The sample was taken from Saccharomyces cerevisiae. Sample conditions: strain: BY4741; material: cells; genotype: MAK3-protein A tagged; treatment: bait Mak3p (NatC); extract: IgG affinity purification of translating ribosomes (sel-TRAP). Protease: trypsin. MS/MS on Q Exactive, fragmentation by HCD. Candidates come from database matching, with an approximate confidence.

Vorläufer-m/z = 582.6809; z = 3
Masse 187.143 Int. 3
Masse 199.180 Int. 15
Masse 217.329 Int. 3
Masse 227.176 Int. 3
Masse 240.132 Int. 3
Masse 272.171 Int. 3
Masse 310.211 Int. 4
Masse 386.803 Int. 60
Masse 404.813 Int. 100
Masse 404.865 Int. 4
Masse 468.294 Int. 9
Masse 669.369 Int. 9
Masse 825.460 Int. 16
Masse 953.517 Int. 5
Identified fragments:
y(2): 272.171
y(4): 468.294
y(6): 669.369
y(8): 825.460
y(9): 953.517
b(2): 227.176
b(3)-H2O: 310.211
a(2): 199.180
int(PAA): 240.132
Peptide call: IITIPAALQGVSNPVPR [good]
Molecular formula: C79H136N22O22; Explained intensity: 28%; Bond coverage: 6 of 16; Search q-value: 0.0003; Residues whose order the peaks leave open: T3-L8, G10-V11, S12-N13, P14-V15, P16-R17